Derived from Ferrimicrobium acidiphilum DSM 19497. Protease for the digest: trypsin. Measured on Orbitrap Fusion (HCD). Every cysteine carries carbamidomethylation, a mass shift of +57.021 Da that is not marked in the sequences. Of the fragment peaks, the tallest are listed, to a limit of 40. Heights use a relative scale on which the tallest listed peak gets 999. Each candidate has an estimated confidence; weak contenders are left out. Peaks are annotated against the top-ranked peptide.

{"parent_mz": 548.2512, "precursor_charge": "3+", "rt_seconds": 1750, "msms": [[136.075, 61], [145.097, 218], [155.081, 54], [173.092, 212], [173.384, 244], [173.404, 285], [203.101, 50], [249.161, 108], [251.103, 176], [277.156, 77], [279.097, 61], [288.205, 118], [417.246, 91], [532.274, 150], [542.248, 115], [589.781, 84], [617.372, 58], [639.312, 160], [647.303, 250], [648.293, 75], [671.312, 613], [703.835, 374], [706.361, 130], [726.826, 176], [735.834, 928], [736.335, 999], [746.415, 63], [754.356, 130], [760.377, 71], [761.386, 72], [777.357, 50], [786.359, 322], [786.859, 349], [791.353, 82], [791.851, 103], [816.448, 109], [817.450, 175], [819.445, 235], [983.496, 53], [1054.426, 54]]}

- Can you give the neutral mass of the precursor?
  Computed: 1641.732 Da. Method: (m/z − 1.00728) × 3.

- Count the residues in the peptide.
  The peptide has 13 residues.

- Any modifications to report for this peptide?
  Yes. To report: oxidation on M7.

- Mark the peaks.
  y2 +LR = 288.205, y3 +E = 417.246, y4 +D = 532.274, y5 +D = 647.303, y9^2 = 589.781, y10^2 +Y = 671.312, y11^2 +E = 735.834, y12^2 +T = 786.359, b2 +AT = 173.092, b6 = 736.335, y10-CH4SO^2 = 639.312, y11-CH4SO^2 = 703.835, y11-H2O^2 = 726.826, y12-CH4SO^2 = 754.356, y12-H2O^2 = 777.357, b2-H2O = 155.081, a2 = 145.097, parent-H2O^3 = 542.248, imm(Y) = 136.075, y12^2 iso1 = 786.859

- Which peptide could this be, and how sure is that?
  ATEYRDM(+15.99)LDDELR
P(correct): 99%

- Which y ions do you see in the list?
  y2, y3, y4, y5, y9, y10, y11 and y12.

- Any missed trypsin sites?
  1, C-terminal to R5.

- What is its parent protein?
  Large ribosomal subunit protein uL29 (rpmC, A0A0D8FWY2), residues 4 to 16.

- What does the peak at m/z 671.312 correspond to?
  What appears at m/z 671.312 is y10^2, namely the last 10 residues (YRDMLDDELR), charge 2+.